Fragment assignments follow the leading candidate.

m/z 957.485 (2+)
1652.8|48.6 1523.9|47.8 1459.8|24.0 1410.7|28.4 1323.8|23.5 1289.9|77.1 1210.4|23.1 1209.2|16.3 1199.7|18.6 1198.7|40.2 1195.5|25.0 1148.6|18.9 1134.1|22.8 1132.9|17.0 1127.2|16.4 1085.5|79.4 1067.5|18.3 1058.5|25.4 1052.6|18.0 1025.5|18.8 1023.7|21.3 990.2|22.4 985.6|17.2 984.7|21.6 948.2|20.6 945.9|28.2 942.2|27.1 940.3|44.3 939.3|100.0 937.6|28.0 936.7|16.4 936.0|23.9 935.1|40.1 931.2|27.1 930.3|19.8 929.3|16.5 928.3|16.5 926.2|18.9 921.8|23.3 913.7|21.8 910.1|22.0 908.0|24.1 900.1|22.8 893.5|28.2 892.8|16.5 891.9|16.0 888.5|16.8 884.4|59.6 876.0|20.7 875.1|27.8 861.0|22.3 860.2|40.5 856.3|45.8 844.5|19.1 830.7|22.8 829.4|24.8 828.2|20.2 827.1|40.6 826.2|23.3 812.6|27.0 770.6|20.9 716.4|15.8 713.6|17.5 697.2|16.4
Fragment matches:
856.3 y7+
1085.5 y9+ +TQ
1198.7 y10+ +I
1459.8 y12+ +NF
716.4 b6+
829.4 b7+ +I
1058.5 b9+ +TQ
1195.5 b10+ +H
1323.8 b11+ +Q
1410.7 b12+ +S
1523.9 b13+ +L
1652.8 b14+ +E
827.1 b14++
884.4 b15++ +D
1199.7 y10+ 13C
Proposed peptide: IDLLNFITQHQSLEDQ
Posterior probability: 99%
PTMs: none | Formula: C84H132N22O29 | Calculated mass: 1912.9531 Da | Share of listed intensity explained: 31% | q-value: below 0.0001 | Observed mass: 1912.955 Da | Residues the ladder does not order: I1-L4, N5-F6, T8-Q9

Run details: Sampled organism(s): Magallana gigas. Recorded for this sample: material: gill mitochondria; extract: phosphoprotein-enriched mitochondrial proteins. The proteins underwent trypsin digestion. Expect fragment mass errors of up to 0.5 m/z.